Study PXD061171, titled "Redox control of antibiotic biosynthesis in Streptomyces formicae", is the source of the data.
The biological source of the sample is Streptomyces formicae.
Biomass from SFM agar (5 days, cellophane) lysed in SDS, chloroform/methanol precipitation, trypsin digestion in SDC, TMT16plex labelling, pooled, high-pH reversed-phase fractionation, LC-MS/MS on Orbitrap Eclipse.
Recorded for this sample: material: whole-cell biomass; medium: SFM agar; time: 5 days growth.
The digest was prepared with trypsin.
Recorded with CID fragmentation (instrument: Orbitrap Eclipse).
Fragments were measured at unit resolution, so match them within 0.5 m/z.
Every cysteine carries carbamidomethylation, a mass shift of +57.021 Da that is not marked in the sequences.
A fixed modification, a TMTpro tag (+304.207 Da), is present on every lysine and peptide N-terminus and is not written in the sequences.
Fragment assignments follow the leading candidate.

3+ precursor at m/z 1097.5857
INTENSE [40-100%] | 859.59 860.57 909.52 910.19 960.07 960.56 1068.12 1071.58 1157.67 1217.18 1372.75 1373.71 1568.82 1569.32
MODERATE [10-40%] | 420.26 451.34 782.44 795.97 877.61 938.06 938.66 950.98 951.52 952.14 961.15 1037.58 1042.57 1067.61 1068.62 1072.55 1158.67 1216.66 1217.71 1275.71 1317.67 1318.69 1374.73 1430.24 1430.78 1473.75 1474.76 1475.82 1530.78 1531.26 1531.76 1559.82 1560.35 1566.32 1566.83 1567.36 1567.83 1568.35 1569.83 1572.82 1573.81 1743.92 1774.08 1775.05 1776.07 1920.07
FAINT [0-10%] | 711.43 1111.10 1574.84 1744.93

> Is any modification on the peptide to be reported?
No, none to report.

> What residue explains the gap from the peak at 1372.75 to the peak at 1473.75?
The gap comes to 101.00. The residue that fits is threonine (T), residue mass 101.05.

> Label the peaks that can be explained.
y8 at 859.59, y10 +PD at 1071.58, y12 +GF at 1275.71, y13 +P at 1372.75, y14 +T at 1473.75, y15 +V at 1572.82, y17++ +KE at 1067.61, b3 +QFM at 711.43, b4 +A at 782.44, b6 +FI at 1042.57, b7 +D at 1157.67, b10++ +KEV at 909.52, b11++ +T at 960.07, b14++ +PGF at 1111.10, b16++ +PD at 1216.66, b22++ at 1530.78, y10 isotope at 1072.55, b7 isotope at 1158.67, y13 isotope at 1373.71, y14 isotope at 1474.76

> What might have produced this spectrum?
QFMAFIDKEVTPGFPDGLTIQDGR 0.99

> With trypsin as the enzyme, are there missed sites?
Missed after K8; count 1.

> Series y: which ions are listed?
y8, y10, y12, y13, y14, y15 and y17.

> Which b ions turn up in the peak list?
b3, b4, b6, b7, b10, b11, b14, b16 and b22.

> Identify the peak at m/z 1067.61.
Ion y17++ is the peak at m/z 1067.61: the last 17 residues (KEVTPGFPDGLTIQDGR), charge 2+.